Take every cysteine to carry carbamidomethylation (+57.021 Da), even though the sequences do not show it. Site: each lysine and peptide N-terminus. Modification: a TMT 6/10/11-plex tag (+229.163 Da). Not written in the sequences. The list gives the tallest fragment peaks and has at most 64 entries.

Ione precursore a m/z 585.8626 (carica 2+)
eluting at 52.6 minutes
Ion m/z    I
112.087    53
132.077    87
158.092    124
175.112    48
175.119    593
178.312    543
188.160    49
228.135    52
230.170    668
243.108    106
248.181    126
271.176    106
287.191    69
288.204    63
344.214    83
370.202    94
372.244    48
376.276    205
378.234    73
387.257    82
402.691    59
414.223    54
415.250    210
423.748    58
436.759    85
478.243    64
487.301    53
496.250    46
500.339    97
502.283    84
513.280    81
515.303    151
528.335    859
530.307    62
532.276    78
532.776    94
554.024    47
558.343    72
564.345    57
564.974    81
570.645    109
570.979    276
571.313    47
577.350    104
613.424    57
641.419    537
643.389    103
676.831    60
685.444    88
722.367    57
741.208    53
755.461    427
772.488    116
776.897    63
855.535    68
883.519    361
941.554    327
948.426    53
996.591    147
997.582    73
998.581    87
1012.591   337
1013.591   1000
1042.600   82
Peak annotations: {"y1": 175.12, "y2": 288.20, "y4": 530.31, "y5": 643.39, "b1": 287.19, "b2": 344.21, "b3": 415.25, "b4": 528.34, "b5": 641.42, "b6": 755.46, "b7": 883.52, "y1-17": 158.09, "y2-17": 271.18, "y4-17": 513.28, "a3": 387.26, "a4": 500.34, "a5": 613.42, "precursor-17(2+)": 577.35, "immonium R-17": 112.09, "tag ion": 230.17}
Peptide candidates:
- GGALINQLR (0.99)
Modified residues: only the fixed ones
Calculated monoisotopic mass: 1169.7083 Da
Precursor mass error: +2.0 ppm
Matched intensity: 46%
Precursor neutral mass: 1169.711 Da
Stretches of unproven order: none

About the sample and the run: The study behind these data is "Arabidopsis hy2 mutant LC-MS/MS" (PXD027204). The sample is from Arabidopsis thaliana. Recorded for this sample: strain: Col-4; material: seedlings; genotype: wild type; medium: half-strength Murashige and Skoog, 1% sucrose, agar; fraction: 5. Protease: trypsin. Spectra from Orbitrap Fusion Lumos, fragmentation method HCD.